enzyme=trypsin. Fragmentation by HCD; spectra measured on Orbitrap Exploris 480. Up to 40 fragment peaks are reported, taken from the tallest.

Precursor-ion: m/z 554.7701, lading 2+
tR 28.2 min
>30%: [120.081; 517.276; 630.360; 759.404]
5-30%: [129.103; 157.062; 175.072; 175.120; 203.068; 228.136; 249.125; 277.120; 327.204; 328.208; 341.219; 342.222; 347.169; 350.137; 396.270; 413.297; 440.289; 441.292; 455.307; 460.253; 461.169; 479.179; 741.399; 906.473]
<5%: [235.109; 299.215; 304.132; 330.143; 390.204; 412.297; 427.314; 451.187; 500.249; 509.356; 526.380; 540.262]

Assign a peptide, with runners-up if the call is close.
SDFELGLGDR
Match probability: 99%

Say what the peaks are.
175.120 y1+, 347.169 y3+, 460.253 y4+, 517.276 y5+, 630.360 y6+, 759.404 y7+, 906.473 y8+, 203.068 b2+, 350.137 b3+, 479.179 b4+, 330.143 y3-NH3+, 500.249 y5-NH3+, 741.399 y7-H2O+, 461.169 b4-H2O+, 175.072 a2+, 451.187 a4+, 228.136 int. GLG, 249.125 int. FE-CO, 277.120 int. FE, 341.219 int. LGLG, 390.204 int. FEL, 120.081 imm F